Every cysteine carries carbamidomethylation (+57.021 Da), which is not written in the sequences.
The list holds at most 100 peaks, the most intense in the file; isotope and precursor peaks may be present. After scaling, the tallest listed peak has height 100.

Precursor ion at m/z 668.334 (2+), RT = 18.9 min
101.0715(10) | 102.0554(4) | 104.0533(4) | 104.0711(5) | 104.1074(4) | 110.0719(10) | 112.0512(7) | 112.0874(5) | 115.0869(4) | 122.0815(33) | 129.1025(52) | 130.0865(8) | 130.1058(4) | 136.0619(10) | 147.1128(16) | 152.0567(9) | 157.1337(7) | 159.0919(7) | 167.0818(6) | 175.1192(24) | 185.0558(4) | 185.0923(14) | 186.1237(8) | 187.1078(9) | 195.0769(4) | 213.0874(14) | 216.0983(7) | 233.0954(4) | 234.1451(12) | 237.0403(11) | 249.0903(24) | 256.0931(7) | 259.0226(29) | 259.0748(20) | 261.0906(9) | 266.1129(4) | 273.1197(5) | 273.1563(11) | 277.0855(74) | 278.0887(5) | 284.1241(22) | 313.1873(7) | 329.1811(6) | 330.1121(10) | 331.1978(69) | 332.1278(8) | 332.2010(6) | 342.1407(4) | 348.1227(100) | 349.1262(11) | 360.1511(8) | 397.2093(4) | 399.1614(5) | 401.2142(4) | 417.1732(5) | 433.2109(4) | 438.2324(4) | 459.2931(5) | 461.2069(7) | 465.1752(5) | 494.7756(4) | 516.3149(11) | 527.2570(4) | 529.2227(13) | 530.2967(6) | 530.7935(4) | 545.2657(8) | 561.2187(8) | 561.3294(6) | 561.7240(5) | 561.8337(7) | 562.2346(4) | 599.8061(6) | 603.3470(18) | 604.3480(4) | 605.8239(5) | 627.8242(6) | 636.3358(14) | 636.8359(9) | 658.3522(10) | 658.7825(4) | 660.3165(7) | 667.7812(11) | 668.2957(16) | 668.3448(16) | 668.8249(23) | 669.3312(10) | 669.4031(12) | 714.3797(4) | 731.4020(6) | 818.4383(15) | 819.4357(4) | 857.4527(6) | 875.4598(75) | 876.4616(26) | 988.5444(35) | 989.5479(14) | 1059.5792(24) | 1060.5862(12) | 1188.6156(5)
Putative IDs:
1. M(ox)EALGSQSGKPSK, near certain
Chemical formula: C54H94N16O21S | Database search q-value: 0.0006
Peak identities: 147.1128 (y1+); 234.1451 (y2+); 331.1978 (y3+); 459.2931 (y4+); 516.3149 (y5+); 603.3470 (y6+); 731.4020 (y7+); 818.4383 (y8+); 875.4598 (y9+); 438.2324 (y9++); 988.5444 (y10+); 494.7756 (y10++); 1059.5792 (y11+); 530.2967 (y11++); 1188.6156 (y12+); 277.0855 (b2+); 348.1227 (b3+); 461.2069 (b4+); 129.1025 (y1-H2O+); 130.0865 (y1-NH3+); 313.1873 (y3-H2O+); 714.3797 (y7-NH3+); 857.4527 (y9-H2O+); 213.0874 (b2-CH4SO+); 259.0748 (b2-H2O+); 284.1241 (b3-CH4SO+); 330.1121 (b3-H2O+); 397.2093 (b4-CH4SO+); 249.0903 (a2+); 433.2109 (a4+); 636.3358 (precursor-CH4SO++); 167.0818 (internal-PS-H2O); 185.0923 (internal-PS); 186.1237 (internal-GK); 216.0983 (internal-SQ); 273.1197 (internal-GSQ); 273.1563 (internal-SGK); 329.1811 (internal-ALGS); 360.1511 (internal-GSQS); 401.2142 (internal-QSGK); 101.0715 (Q immonium); 102.0554 (E immonium); 104.0533 (M immonium); 130.1058 (y1-H2O+ isotope); 278.0887 (b2+ isotope); 332.2010 (y3+ isotope); 349.1262 (b3+ isotope); 530.7935 (y11++ isotope); 604.3480 (y6+ isotope); 636.8359 (precursor-CH4SO++ isotope); 819.4357 (y8+ isotope); 876.4616 (y9+ isotope); 989.5479 (y10+ isotope); 1060.5862 (y11+ isotope)

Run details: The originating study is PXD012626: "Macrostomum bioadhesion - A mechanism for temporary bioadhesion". Derived from Macrostomum lignano. The sample: strain: DV1. Digest: trypsin. These are HCD spectra acquired on Q Exactive.